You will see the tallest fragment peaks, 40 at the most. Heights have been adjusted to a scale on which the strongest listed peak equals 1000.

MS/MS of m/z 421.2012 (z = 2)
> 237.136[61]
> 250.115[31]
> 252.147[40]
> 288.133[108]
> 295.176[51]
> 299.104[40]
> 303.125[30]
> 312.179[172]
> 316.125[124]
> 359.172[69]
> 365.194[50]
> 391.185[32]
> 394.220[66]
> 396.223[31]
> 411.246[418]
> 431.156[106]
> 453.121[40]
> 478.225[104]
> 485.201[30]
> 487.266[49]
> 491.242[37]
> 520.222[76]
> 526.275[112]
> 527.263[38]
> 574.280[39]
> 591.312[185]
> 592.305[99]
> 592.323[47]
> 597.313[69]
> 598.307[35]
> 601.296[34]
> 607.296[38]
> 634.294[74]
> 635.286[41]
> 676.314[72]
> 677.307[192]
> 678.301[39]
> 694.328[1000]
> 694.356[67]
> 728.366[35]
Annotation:
312.179,y2 +HR
411.246,y3 +V
526.275,y4 +D
597.313,y5 +A
694.328,y6 +D(-18.01)
316.125,b3 +FD(-18.01)A
431.156,b4 +D
394.220,y3-17
676.314,y6-18
677.307,y6-17
288.133,a3
237.136,int(VH)
Assignment: FD(-18.01)ADVHR [fairly confident]
Mods: dehydration on D2
Chemical formula: C37H52N12O11
Theoretical neutral mass: 840.3879 Da
Precursor mass error: -0.0 ppm
Share of listed intensity explained: 63%
Measured neutral mass: 840.388 Da

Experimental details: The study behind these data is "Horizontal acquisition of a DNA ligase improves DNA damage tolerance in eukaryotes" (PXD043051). Sample: Adineta vaga. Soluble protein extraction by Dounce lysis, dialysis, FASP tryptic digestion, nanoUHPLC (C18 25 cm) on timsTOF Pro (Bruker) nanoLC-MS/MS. Sample conditions: material: whole animal soluble protein extract. The protease here was trypsin. Measured on timsTOF Pro.